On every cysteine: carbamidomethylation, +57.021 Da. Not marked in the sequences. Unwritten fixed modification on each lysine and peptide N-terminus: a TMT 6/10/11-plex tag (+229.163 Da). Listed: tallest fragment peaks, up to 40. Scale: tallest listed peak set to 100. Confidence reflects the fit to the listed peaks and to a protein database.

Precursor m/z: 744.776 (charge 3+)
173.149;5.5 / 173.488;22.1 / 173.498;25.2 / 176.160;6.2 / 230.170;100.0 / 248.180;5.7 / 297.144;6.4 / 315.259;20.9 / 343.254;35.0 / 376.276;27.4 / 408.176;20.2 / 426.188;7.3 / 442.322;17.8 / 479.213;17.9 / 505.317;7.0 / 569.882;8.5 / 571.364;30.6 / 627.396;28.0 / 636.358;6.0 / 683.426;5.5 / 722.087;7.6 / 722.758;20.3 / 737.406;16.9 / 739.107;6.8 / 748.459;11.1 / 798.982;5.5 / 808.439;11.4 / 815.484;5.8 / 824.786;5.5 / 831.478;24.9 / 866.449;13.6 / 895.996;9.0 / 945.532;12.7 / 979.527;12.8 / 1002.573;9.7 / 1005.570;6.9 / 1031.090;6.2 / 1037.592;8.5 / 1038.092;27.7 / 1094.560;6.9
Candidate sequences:
1. IVEPLKDIETMEK 99%
Formula: C92[13C]12H177N18[15N]3O29S | Theoretical neutral mass: 2231.3055 Da | Bonds covered: 10 of 12 | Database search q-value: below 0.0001 | Measured neutral mass: 2231.306 Da
Fragment assignments: 230.170 -> tag ion | 315.259 -> a1 | 343.254 -> b1 | 376.276 -> y1 | 442.322 -> b2 | 505.317 -> y2 | 569.882 -> b6++ | 571.364 -> b3 | 627.396 -> b7++ | 636.358 -> y3 | 683.426 -> int. PLKD | 737.406 -> y4 | 748.459 -> b9++ | 798.982 -> b10++ | 831.478 -> y10++ | 866.449 -> y5 | 895.996 -> y11++ | 945.532 -> y12++ | 979.527 -> y6 | 1094.560 -> y7

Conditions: The sample material stems from Sus scrofa domesticus. Experimental condition: strain: Large White; material: myocardial tissue. Enzyme: trypsin. Tandem mass spectra were obtained on Orbitrap Fusion by means of HCD fragmentation.